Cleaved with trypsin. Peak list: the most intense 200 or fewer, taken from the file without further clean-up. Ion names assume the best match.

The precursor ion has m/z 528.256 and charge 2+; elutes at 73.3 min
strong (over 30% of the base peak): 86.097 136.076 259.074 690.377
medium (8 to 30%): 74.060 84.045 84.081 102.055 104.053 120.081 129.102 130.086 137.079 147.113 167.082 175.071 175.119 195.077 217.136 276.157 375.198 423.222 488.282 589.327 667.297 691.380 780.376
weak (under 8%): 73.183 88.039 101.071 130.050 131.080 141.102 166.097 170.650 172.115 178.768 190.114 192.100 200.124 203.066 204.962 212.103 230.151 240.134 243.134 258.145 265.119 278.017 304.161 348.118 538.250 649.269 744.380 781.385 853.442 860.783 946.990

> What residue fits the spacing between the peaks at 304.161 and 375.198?
The residue matching the gap of 71.037 is alanine (A), residue mass 71.037.

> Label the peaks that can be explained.
136.076 imm Y, 86.097 imm L/I, 690.377 y6, 589.327 y5, 175.071 a2, 84.045 imm E-H2O, 375.198 y3, 175.119 y1, 488.282 y4, 102.055 imm E, 691.380 y6 13C, 137.079 imm Y 13C, 74.060 imm T, 203.066 b2, 88.039 a1, 853.442 y7, 265.119 internal YT, 348.118 b3-H2O, 304.161 y2

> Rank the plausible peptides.
- DSYTTLAER	99%

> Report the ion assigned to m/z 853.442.
m/z 853.442 = y7; the last 7 residues (YTTLAER), charge 1+.